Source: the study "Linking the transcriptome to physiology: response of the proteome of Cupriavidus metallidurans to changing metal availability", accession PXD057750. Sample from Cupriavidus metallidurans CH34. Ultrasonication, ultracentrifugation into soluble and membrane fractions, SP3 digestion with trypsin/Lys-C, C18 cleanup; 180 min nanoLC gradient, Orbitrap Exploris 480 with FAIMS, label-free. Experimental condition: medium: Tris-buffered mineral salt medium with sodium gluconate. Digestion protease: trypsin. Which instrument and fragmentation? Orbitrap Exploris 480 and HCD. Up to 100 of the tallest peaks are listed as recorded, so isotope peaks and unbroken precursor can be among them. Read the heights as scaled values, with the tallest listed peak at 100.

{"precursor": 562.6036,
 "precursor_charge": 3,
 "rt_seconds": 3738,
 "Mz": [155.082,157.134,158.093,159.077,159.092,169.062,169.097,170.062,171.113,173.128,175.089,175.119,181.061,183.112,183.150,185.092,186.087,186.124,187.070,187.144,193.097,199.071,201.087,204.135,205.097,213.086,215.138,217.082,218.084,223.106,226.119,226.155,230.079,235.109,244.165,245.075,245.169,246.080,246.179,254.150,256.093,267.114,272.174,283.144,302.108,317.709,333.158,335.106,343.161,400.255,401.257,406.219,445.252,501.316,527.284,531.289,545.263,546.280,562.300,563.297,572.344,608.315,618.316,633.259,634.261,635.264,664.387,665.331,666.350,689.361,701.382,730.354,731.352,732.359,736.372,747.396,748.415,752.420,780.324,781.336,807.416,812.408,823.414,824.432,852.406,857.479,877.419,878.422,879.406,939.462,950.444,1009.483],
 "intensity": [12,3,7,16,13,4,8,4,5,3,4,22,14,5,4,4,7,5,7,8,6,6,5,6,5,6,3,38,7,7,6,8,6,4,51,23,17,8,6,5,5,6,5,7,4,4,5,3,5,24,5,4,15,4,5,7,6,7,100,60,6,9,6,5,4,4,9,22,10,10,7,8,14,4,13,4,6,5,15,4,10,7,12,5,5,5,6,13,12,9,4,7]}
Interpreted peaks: 175.12 y1 +R, 445.25 y4 +GVN, 608.32 y5 +Y, 665.33 y6 +G, 736.37 y7 +A, 807.42 y8 +A, 527.28 y10 2+ +FV, 633.26 b5, 780.32 b6 +F, 879.41 b7 +V, 950.44 b8 +A, 158.09 y1-NH3, 634.26 b5 isotope
Proposed peptides:
#1 KMEDEFVAAGYGVNR [almost certain, 99%]
Modifications: none; Molecular formula: C73H112N20O24S; Calculated mass: 1684.7879 Da; Protein match: ABC-type tungstate transport system, permease component (Rmet_0895, Q1LPZ5); Organism: Cupriavidus metallidurans; Observed mass: 1684.789 Da